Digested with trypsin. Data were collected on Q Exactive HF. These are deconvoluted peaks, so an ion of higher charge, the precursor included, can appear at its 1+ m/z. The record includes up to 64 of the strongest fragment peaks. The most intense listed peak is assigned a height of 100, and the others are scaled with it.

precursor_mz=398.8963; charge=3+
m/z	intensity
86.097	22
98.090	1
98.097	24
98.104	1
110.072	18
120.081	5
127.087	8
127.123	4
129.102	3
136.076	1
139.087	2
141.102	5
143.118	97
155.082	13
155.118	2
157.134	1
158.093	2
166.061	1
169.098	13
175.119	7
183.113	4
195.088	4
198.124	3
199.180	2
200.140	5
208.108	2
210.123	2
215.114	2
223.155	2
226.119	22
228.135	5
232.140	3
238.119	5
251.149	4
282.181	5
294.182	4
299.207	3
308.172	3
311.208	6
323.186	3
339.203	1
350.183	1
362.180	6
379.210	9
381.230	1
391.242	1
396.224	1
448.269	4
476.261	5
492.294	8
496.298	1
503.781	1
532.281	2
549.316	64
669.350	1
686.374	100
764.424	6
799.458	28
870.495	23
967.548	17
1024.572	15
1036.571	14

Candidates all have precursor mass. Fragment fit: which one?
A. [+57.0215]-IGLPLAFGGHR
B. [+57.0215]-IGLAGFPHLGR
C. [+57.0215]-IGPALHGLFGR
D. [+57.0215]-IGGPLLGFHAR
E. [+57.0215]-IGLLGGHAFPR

Answer C: [+57.0215]-IGPALHGLFGR.

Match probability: 85%
Marked peaks: 175.119 [y1], 232.140 [y2], 379.210 [y3], 492.294 [y4], 549.316 [y5], 686.374 [y6], 799.458 [y7], 870.495 [y8], 967.548 [y9], 323.186 [y9(3+)], 1024.572 [y10], 228.135 [b2], 396.224 [b4], 158.093 [y1-17], 215.114 [y2-17], 362.180 [y3-17], 669.350 [y6-17], 210.123 [b2-18], 143.118 [a1], 200.140 [a2], 127.087 [internal GP-28], 141.102 [internal PA-28], 155.082 [internal GP], 169.098 [internal PA], 195.088 [internal HG], 223.155 [internal LH-28], 226.119 [internal GPA], 251.149 [internal LH], 282.181 [internal PAL], 308.172 [internal LHG], 339.203 [internal GPAL], 476.261 [internal PALHG], 86.097 [L/I immonium], 110.072 [H immonium], 120.081 [F immonium]